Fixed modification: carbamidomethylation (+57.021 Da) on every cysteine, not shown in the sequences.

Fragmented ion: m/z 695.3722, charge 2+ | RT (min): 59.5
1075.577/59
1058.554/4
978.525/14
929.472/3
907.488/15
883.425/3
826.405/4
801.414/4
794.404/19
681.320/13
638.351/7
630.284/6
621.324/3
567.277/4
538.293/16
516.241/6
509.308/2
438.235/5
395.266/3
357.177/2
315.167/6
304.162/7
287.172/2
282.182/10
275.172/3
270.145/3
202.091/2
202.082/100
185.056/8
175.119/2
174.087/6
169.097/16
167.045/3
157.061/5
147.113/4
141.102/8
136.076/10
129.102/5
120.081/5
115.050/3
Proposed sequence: SNIPAILNEYQK (confidence 0.99)
PTMs: none
Share of listed intensity explained: 85%
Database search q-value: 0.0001
Protein match: MBL fold metallo-hydrolase (GQ588_04805, A0A857DI53)
Order taken from the database: S1-N2
Marked peaks: 147.113 = y1, 275.172 = y2, 438.235 = y3, 567.277 = y4, 681.320 = y5, 794.404 = y6, 907.488 = y7, 978.525 = y8, 1075.577 = y9, 538.293 = y9²⁺, 202.082 = b2, 315.167 = b3, 129.102 = y1-H2O, 1058.554 = y9-NH3, 185.056 = b2-NH3, 174.087 = a2, 287.172 = a3, 141.102 = int(PA-CO), 169.097 = int(PA), 282.182 = int(IPA), 357.177 = int(LNE), 395.266 = int(IPAI), 509.308 = int(PAILN), 638.351 = int(PAILNE), 136.076 = imm(Y)

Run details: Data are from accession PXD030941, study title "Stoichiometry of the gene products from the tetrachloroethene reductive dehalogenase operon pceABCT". Species sampled: Dehalobacter restrictus. Digestion was done with trypsin. The mass spectrometer used was Orbitrap Exploris 480, with HCD as the fragmentation method.